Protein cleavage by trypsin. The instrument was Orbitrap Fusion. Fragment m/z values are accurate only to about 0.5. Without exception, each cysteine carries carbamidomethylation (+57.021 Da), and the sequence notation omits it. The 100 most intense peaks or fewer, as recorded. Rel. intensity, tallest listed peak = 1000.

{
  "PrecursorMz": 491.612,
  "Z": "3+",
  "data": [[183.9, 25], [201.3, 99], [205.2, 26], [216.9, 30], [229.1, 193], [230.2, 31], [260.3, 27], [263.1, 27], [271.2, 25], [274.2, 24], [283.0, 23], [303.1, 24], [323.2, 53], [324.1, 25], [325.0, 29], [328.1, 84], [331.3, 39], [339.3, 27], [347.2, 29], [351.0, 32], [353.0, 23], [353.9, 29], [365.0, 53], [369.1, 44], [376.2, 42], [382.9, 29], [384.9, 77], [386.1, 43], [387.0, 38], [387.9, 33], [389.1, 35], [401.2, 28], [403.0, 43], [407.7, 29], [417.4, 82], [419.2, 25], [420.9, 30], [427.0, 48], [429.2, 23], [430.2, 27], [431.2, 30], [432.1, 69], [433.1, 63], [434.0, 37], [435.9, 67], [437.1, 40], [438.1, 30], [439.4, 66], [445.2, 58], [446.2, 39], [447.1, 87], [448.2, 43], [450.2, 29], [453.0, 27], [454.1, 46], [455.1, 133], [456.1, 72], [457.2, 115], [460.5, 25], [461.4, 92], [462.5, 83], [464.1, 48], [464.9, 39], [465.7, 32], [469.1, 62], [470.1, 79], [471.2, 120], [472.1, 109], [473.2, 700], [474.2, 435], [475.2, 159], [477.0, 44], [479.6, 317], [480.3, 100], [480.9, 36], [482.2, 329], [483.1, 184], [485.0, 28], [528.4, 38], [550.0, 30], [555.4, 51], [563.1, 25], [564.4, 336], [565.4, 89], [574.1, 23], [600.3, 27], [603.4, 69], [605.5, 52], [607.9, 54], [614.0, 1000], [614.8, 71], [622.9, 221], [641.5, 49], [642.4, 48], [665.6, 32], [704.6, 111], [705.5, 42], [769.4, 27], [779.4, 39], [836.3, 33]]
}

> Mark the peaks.
603.4: y5 | 704.6: y6 +T | 473.2: y8^2 +IQ | 622.9: y11^2 +VEA | 229.1: b2 +DL | 328.1: b3 +V | 457.2: b4 +E | 769.4: b7 +AIQ | 564.4: y10-H2O^2 | 614.0: y11-H2O^2 | 705.5: y6 isotope

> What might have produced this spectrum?
DLVEAIQTLETLK, 0.90

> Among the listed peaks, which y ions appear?
y5, y6, y8 and y11.

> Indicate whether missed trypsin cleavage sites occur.
Zero missed sites.